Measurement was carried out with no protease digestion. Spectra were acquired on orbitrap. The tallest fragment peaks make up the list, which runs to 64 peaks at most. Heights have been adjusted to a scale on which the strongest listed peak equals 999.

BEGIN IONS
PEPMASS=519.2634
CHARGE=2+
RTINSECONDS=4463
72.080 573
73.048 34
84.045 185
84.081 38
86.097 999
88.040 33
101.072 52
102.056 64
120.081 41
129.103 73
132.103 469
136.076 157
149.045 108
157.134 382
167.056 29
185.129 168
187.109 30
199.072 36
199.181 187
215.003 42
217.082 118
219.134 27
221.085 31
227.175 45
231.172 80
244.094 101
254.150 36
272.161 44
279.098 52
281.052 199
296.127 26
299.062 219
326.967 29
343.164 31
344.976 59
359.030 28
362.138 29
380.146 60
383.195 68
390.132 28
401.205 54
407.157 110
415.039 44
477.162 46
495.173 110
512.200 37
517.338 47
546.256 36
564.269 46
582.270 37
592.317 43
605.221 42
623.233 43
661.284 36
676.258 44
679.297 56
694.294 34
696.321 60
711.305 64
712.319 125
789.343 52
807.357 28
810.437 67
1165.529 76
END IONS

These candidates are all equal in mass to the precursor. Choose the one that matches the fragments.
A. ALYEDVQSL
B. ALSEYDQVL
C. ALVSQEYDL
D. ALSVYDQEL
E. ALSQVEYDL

ALSEYDQVL (B). Matching b and y ions: 3 for A, 8 for B, 2 for C, 3 for D and 3 for E.

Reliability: 0.99
Fragment assignments: immonium V (72.08); immonium E-H2O (84.05); immonium L/I (86.10); immonium D (88.04); immonium Q (101.07); immonium E (102.06); y1 (132.10); immonium Y (136.08); a2 (157.13); b2 (185.13); int(SE-H2O) (199.07); int(SE) (217.08); y2 (231.17); int(DQ) (244.09); b3-H2O (254.15); b3 (272.16); int(YD) (279.10); int(DQV) (343.16); int(SEY-H2O) (362.14); int(SEY) (380.15); b4-H2O (383.20); b4 (401.21); int(YDQ) (407.16); int(SEYD) (495.17); b5-H2O (546.26); b5 (564.27); b6-H2O (661.28); b6 (679.30); b7-H2O (789.34); b7 (807.36)